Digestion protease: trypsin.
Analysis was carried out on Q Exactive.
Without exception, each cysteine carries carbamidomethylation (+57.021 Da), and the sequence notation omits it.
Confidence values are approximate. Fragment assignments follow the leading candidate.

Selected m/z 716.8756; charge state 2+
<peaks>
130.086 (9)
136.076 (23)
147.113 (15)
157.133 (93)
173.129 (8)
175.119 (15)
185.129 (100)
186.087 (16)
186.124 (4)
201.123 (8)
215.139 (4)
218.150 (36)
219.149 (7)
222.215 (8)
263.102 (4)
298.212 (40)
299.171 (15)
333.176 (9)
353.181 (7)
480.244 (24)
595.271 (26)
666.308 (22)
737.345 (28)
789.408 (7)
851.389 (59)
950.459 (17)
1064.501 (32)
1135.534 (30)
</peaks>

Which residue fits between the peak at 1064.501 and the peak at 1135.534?
Gap 71.033: alanine (A), residue mass 71.037.

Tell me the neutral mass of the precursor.
The m/z less the proton mass (1.00728), all multiplied by 2, is 1431.737 Da.

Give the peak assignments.
y1-NH3 = 130.086; y1 = 147.113; a2 = 157.133; b2 = 185.129; AN internal = 186.087; y2-NH3 = 201.123; y2 = 218.150; DF internal = 263.102; b3 = 298.212; LAN internal = 299.171; y3 = 333.176; y4 = 480.244; y5 = 595.271; y6 = 666.308; y7 = 737.345; y8 = 851.389; y9 = 950.459; y10 = 1064.501; y11 = 1135.534

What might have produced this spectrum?
ALLANVNAADFDAK
Estimated confidence: very high
Alternatives: n/a

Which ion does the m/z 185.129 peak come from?
The ion at m/z 185.129 is b2, corresponding to the first 2 residues (AL), charge 1+.